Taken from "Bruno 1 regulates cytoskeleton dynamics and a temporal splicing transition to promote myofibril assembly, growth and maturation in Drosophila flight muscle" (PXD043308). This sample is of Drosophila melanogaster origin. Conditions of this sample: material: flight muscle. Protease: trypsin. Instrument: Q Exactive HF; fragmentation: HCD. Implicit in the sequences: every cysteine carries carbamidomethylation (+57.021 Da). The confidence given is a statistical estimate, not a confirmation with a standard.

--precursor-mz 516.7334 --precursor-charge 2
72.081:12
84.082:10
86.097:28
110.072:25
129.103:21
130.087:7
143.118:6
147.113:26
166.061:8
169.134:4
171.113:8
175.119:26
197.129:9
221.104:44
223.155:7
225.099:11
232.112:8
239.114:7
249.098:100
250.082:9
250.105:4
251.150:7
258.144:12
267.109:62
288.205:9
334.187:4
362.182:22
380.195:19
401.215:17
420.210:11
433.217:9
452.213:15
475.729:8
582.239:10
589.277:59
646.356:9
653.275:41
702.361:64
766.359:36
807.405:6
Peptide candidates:
1. EHLAMM[+15.9949]ER (confidence 65%)
2. EHLAM[+15.9949]MER (confidence 35%)
Positional isomers that this scan does not fully resolve.
Fragment annotation, taking the likeliest candidate: b2-H2O 249.098 | y6-CH4SO 702.361 | b2 267.109 | y5-CH4SO 589.277 | y5 653.275 | y6 766.359 | immonium L/I 86.097 | y1 175.119 | immonium H 110.072 | b3-H2O 362.182 | b3 380.195 | y7^2 452.213 | y4 582.239 | b4-H2O 433.217 | HL internal 251.150 | a2 239.114 | HL-CO internal 223.155